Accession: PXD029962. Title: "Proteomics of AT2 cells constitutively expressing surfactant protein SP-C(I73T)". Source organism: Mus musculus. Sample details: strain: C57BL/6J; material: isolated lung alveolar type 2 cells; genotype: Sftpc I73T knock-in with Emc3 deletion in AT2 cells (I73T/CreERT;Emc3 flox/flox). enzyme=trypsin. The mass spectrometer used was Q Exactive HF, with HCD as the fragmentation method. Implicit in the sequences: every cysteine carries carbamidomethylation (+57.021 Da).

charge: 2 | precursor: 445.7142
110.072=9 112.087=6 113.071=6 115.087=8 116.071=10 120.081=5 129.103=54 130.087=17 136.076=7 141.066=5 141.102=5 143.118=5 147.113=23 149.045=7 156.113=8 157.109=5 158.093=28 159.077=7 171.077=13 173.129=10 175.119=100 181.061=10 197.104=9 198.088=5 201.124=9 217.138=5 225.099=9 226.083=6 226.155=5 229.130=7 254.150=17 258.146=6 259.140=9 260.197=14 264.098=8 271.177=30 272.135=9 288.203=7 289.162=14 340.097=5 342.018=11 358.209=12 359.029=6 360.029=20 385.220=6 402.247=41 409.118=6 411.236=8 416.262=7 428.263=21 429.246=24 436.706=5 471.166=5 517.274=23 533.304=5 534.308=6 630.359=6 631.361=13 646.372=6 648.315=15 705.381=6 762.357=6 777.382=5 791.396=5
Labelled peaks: {"112.087": "immonium R-NH3", "157.109": "y1-H2O", "158.093": "y1-NH3", "175.119": "y1", "225.099": "b2-H2O", "226.083": "b2-NH3", "259.140": "y4++", "272.135": "y2-NH3", "289.162": "y2", "385.220": "y3-NH3", "402.247": "y3", "436.706": "p-H2O++", "471.166": "b4-H2O", "517.274": "y4", "648.315": "y5", "762.357": "y6"}
Proposed peptide: QNMDINR, probability 99%
Mods: none; Formula: C34H59N13O13S; Precursor mass error: +7.0 ppm; Bond coverage: 6 of 6; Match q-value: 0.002; Source protein: Dedicator of cytokinesis protein 1 (Dock1, Q8BUR4); Residues: 207-213; Taxon: Mus musculus; Neutral mass: 889.414 Da; Order not shown by the fragments: none